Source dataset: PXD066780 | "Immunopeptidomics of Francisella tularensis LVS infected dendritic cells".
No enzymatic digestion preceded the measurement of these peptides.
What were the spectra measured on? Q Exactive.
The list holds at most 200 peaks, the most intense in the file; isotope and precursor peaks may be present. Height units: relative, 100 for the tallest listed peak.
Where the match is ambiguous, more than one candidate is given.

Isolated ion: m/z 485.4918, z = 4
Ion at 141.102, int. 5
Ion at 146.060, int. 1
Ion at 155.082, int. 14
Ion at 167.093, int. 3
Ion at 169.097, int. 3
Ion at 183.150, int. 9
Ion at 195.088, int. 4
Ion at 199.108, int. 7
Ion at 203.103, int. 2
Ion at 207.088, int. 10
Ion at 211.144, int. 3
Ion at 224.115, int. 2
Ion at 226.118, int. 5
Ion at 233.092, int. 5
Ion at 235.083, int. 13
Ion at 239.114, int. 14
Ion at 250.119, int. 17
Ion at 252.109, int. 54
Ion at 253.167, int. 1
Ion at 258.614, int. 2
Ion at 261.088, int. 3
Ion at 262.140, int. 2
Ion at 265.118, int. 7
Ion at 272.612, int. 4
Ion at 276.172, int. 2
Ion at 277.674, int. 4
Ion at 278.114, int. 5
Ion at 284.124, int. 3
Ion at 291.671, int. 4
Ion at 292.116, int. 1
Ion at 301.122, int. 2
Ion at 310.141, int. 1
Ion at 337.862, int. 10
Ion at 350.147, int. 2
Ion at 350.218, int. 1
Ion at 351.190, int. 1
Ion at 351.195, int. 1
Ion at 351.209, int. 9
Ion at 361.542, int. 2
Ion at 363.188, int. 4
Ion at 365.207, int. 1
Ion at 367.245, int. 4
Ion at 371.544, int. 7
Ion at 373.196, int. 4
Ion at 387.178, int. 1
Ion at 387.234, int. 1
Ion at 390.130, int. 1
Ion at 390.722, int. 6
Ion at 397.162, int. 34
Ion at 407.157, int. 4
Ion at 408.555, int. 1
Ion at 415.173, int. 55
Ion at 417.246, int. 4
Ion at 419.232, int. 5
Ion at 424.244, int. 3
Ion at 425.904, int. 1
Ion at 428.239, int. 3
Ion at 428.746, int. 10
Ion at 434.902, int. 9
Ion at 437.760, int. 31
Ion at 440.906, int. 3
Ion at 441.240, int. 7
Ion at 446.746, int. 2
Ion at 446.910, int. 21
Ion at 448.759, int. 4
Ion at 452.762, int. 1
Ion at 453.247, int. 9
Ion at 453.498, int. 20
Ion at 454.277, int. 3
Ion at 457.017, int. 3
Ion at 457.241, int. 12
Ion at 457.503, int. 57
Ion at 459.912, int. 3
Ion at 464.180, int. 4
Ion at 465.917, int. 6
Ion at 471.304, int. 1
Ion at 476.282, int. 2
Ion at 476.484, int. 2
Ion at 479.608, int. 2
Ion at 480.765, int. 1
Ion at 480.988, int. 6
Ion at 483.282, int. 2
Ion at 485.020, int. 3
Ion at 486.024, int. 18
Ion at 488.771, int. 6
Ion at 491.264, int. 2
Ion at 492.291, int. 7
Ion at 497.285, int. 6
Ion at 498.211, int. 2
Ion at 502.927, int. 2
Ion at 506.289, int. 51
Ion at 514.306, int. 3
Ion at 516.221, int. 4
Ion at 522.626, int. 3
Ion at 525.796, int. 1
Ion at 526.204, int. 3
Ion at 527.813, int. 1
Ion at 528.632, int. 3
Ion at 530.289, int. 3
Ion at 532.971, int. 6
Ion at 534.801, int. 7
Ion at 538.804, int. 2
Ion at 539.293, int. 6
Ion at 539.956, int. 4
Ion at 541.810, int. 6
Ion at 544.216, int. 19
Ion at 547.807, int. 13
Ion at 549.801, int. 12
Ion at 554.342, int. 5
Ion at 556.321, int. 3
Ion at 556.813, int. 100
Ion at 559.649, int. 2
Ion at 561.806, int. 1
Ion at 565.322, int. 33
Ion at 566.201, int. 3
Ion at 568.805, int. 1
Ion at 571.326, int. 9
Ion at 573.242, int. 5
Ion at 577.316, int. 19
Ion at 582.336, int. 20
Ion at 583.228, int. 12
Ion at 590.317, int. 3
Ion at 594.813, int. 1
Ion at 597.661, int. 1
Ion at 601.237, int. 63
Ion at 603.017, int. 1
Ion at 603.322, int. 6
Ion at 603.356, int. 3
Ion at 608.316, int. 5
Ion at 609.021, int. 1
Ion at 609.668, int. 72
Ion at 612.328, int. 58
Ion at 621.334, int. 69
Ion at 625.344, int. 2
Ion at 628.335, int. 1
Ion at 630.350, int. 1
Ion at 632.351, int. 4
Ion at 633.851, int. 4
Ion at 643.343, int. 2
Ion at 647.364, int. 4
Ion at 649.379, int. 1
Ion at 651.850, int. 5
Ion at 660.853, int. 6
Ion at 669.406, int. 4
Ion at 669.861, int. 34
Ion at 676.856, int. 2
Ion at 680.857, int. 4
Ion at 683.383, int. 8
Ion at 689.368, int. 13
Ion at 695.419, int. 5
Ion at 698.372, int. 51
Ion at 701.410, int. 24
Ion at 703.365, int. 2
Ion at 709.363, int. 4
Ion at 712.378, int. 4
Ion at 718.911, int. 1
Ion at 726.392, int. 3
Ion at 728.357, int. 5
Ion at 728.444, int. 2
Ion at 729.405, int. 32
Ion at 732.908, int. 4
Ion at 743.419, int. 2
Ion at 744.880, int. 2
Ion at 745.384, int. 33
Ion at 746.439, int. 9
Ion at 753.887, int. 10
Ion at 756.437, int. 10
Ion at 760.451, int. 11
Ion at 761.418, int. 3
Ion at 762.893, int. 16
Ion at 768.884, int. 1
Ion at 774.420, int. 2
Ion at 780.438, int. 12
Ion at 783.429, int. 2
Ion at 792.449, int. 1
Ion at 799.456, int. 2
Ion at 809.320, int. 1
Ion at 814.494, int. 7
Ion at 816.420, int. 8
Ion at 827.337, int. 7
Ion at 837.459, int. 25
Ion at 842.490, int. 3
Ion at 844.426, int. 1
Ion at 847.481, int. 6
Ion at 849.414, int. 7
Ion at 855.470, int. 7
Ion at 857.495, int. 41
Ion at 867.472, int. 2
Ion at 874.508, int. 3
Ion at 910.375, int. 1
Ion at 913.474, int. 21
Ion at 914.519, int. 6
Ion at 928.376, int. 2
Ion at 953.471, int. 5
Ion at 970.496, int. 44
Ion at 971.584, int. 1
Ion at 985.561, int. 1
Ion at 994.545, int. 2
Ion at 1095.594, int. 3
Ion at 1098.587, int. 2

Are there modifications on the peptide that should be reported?
No, there is none to report.

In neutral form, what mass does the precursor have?
M = (m/z − 1.00728) × 4 = 1937.938 Da.

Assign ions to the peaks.
417.246 y3; 387.234 y6^2+; 874.508 y7; 437.760 y7^2+; 506.289 y8^2+; 337.862 y8^3+; 556.813 y9^2+; 371.544 y9^3+; 621.334 y10^2+; 669.861 y11^2+; 446.910 y11^3+; 698.372 y12^2+; 465.917 y12^3+; 762.893 y13^2+; 844.426 y14^2+; 252.109 b2; 415.173 b3; 544.216 b4; 272.612 b4^2+; 601.237 b5; 301.122 b5^2+; 827.337 b7; 928.376 b8; 556.321 y4-17; 669.406 y5-17; 756.437 y6-17; 994.545 y8-17; 497.285 y8-18^2+; 1095.594 y9-17; 547.807 y9-18^2+; 612.328 y10-18^2+; 660.853 y11-18^2+; 689.368 y12-18^2+; 753.887 y13-18^2+; 235.083 b2-17; 397.162 b3-18; 526.204 b4-18; 583.228 b5-18; 292.116 b5-18^2+; 809.320 b7-18; 910.375 b8-18; 224.115 a2; 387.178 a3; 516.221 a4; 573.242 a5; 480.988 prec-18^4+; 155.082 int GP; 239.114 int TH; 250.119 int NY-28; 278.114 int NY; 284.124 int EGP; 407.157 int NYE; 464.180 int NYEG

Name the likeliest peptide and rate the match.
HNYEGPETHTSLRRLE
Confidence: 99%

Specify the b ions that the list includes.
b2, b3, b4, b5, b7 and b8.

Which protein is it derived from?
H-2 class II histocompatibility antigen, A beta chain (H2-Ab1, P14483, Mus musculus), residues 108 to 123; the same sequence is also encoded elsewhere (other genes: 2).